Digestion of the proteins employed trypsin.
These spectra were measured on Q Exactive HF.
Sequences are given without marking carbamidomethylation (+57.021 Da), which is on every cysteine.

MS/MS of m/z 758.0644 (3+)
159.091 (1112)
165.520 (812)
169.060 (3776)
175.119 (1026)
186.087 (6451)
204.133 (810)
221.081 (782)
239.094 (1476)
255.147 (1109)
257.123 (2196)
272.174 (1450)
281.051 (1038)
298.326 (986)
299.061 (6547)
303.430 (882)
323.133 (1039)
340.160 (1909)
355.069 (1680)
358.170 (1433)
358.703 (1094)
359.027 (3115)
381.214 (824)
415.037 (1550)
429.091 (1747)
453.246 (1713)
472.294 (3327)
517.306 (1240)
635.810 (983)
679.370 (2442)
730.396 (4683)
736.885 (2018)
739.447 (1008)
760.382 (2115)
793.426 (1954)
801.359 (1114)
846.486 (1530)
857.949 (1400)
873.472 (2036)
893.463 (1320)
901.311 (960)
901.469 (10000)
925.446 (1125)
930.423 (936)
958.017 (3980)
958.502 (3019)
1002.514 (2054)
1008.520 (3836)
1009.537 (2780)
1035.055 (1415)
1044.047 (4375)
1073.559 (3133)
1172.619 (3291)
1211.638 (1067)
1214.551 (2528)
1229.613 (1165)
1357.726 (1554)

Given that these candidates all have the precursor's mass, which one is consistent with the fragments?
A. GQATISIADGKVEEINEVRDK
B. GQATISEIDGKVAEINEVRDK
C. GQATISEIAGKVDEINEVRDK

Candidate B.

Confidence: confident
Fragment matches:
169.060	b2-NH3+
186.087	b2+
257.123	b3+
340.160	b4-H2O+
358.170	b4+
453.246	b5-H2O+
517.306	y4+
679.370	y12++
736.885	y13++
760.382	y6+
793.426	y14++
857.949	y15++
873.472	y7+
901.469	y16++
958.017	y17++
1002.514	y8+
1008.520	y18++
1035.055	y19-H2O++
1044.047	y19++
1073.559	y9+
1172.619	y10+
1357.726	y12+